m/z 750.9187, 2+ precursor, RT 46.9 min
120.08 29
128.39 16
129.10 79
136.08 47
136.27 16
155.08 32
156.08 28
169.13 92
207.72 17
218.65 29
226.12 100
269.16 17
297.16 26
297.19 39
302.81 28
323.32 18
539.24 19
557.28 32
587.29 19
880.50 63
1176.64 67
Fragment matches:
y5	557.28
y8	880.50
y12	1176.64
b3	226.12
int. PGAA	297.16
Interpretation: AGPVPGAAPLLPNNGR (strong)
PTMs: none; Molecular formula: C66H109N21O19; Calculated monoisotopic mass: 1499.8209 Da; Share of listed intensity explained: 35%; Bonds covered: 4 of 15; Measured neutral mass: 1499.823 Da; Cleavage: one end was not made by the enzyme

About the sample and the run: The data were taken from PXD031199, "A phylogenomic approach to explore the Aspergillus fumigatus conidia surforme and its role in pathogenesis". The sample: material: conidial surface peptides (trypsin shaving); medium: potato dextrose agar. Enzyme: trypsin. Acquisition was done on Q Exactive HF.